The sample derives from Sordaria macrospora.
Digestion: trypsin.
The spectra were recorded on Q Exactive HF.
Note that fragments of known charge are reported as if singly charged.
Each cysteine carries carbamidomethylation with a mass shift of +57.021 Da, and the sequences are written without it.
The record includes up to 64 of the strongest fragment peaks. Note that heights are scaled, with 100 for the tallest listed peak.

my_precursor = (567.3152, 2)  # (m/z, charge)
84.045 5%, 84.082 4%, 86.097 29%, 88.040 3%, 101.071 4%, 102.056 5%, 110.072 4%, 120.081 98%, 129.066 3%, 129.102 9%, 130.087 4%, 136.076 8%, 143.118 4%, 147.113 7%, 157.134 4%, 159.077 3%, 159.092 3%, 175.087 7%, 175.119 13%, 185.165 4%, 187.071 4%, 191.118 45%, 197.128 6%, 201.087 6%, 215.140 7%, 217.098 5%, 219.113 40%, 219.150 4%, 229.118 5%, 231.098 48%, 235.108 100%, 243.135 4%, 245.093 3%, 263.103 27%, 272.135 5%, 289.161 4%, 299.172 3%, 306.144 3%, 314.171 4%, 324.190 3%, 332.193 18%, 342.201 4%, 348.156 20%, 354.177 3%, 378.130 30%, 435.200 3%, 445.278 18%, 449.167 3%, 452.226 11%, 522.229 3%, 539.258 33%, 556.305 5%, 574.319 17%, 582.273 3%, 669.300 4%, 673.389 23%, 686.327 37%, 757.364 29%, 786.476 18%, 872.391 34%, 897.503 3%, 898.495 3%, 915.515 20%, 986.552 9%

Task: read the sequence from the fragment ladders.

Precursor (2+) at m/z 567.3152: neutral mass 1132.616 Da.

Series: y; read from: C-terminus; start: water plus a proton (19.018):
y1 147.113: +128.095 = K
y3 332.193: +185.080 = possibly A + N, or G + Q
y4 445.278: +113.085 = L/I
y5 574.319: +129.041 = E
y6 673.389: +99.070 = V
y7 786.476: +113.087 = L/I
y8 915.515: +129.039 = E
y9 986.552: +71.037 = A
What remains between the final y ion and the whole peptide (MH+)? 147.07 = F

b ions in order from the N-terminus, measured from a proton (1.007):
b2 219.113: +218.106 = possibly A + F
b3 348.156: +129.043 = E

Sequence with mass gaps: FAELVEL[185.080 Da]K. Each L may be isoleucine.

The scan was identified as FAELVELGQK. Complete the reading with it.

Gap 185.080 -> GQ (185.080)
Total: 1132.613 Da calculated, 1132.616 Da from the precursor.

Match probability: 99%
Fragment ions:
imm(E-H2O) 84.045
imm(K-NH3) 84.082
imm(L/I) 86.097
imm(Q) 101.071
imm(E) 102.056
imm(F) 120.081
y1-H2O 129.102
y1-NH3 130.087
y1 147.113
a2 191.118
int. AE 201.087
int. EL-CO 215.140
b2 219.113
int. VE 229.118
int. EL 243.135
int. LGQ 299.172
int. AEL 314.171
int. ELV-H2O 324.190
y3 332.193
int. ELV 342.201
b3 348.156
y4 445.278
y5-H2O 556.305
y5 574.319
y6 673.389
y7 786.476
y8-H2O 897.503
y8-NH3 898.495
y8 915.515
y9 986.552